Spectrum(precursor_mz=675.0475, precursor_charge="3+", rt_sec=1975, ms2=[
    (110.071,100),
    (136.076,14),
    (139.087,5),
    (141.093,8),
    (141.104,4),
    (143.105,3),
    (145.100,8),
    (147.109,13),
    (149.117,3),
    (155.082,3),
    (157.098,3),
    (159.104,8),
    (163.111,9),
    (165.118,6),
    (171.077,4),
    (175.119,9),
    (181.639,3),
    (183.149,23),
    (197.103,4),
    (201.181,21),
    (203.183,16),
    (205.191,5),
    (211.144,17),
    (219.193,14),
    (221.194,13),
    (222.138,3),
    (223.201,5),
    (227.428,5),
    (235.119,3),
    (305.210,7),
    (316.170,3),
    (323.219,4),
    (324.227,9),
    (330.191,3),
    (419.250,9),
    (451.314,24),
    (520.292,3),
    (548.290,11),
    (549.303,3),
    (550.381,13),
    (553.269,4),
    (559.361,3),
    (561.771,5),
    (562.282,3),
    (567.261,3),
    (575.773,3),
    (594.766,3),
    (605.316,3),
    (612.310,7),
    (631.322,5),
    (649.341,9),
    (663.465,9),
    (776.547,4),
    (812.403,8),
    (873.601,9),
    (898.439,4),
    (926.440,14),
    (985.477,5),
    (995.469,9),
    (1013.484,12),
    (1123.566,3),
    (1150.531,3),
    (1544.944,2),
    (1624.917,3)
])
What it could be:
- [iTRAQ8plex]-NETYNSHPLLVK[iTRAQ8plex]	0.99
Calculated monoisotopic mass: 2022.1359 Da
Precursor error: -7.5 ppm
Intensity explained: 58%
Bond coverage: 11 of 11
Organism: Capra hircus
Precursor neutral mass: 2022.121 Da
Residues whose order the peaks leave open: none
Matched peaks:
y1: 451.314
y2: 550.381
y3: 663.465
y4: 776.547
y5: 873.601
b1: 419.250
b2: 548.290
b3: 649.341
b4: 812.403
b5: 926.440
b6: 1013.484
b7: 1150.531
b7++: 575.773
b6-H2O: 995.469
b7-NH3++: 567.261
a6: 985.477
int PL-CO: 183.149
int PL: 211.144
int HP: 235.119
int PLL: 324.227
H immonium: 110.071
Y immonium: 136.076
tag ion: 305.210

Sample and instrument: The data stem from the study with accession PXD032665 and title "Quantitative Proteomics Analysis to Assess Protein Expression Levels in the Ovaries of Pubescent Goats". Sampled organism(s): Capra hircus. The sample: strain: Anhui white goat; material: ovary; itraq mix: prepubertal and pubertal ovaries. Proteolysis was carried out with trypsin. Acquisition was done on Q Exactive HF.